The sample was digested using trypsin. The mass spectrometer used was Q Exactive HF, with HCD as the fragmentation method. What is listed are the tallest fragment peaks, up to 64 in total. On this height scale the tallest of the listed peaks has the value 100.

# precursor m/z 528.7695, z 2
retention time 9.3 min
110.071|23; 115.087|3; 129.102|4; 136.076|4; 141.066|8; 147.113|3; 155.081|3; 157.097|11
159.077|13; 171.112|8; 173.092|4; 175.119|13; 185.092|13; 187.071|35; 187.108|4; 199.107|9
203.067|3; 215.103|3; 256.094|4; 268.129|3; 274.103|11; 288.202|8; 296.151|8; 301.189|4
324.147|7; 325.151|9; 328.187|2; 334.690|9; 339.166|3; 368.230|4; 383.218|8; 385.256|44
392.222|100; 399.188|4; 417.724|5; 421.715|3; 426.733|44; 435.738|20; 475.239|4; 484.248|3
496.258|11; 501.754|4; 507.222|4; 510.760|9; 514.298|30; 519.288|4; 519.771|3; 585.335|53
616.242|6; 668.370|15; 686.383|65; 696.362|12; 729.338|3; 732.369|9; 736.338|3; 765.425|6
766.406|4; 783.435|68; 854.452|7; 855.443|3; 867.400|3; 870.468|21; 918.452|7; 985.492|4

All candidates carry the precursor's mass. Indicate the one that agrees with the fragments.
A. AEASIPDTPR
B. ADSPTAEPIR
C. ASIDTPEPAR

(B)

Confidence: 0.99
Identified fragments: {"y1+": 175.119, "y2+": 288.202, "y3+": 385.256, "y4+": 514.298, "y5+": 585.335, "y6+": 686.383, "y7+": 783.435, "y7++": 392.222, "y8+": 870.468, "y8++": 435.738, "y9+": 985.492, "b2+": 187.071, "b3+": 274.103, "y3-NH3+": 368.230, "y6-H2O+": 668.370, "y6-H2O++": 334.690, "y7-H2O+": 765.425, "y7-NH3+": 766.406, "y7-H2O++": 383.218, "y8-H2O++": 426.733, "y9-H2O++": 484.248, "b3-H2O+": 256.094, "a2+": 159.077, "internal TA-H2O": 155.081, "internal SP-CO": 157.097, "internal PT-CO": 171.112, "internal TA": 173.092, "internal SP": 185.092, "internal PT": 199.107, "internal DS": 203.067, "internal PTAE": 399.188}